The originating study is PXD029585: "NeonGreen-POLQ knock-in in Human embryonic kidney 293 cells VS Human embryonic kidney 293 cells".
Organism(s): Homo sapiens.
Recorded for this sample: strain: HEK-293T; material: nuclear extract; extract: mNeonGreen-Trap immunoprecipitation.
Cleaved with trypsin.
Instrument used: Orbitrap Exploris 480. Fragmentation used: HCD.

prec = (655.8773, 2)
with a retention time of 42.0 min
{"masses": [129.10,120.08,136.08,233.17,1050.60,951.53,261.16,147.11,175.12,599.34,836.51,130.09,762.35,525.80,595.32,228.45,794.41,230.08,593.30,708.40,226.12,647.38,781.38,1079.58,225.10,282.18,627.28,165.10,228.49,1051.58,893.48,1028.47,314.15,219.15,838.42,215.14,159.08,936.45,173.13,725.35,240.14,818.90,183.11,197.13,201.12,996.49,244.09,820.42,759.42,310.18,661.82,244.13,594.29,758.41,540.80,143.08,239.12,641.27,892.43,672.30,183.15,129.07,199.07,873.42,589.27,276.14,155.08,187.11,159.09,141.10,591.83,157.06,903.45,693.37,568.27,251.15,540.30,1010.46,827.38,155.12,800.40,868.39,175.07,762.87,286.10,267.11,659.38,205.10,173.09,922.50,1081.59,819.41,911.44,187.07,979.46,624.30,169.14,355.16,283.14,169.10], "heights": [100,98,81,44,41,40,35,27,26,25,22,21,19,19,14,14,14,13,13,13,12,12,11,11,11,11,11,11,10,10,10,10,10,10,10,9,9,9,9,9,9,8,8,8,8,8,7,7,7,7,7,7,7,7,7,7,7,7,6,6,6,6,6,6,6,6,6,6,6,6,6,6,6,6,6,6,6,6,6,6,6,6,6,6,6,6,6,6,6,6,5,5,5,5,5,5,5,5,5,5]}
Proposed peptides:
1. LFVDKIREYK [almost certain]
Modified residues: none | Calculated mass: 1309.7394 Da | Precursor error: +0.5 ppm | Explained intensity: 46% | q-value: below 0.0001 | Protein's organism: Homo sapiens | Observed mass: 1309.740 Da | Residues whose order the peaks leave open: R7-E8
Assigned peaks: 120.08 (imm F), 129.10 (y1-H2O), 130.09 (y1-NH3), 136.08 (imm Y), 147.11 (y1), 233.17 (a2), 261.16 (b2), 310.18 (y2), 525.80 (y8²⁺), 595.32 (y4), 599.34 (y9²⁺), 708.40 (y5), 836.51 (y6), 951.53 (y7), 1050.60 (y8)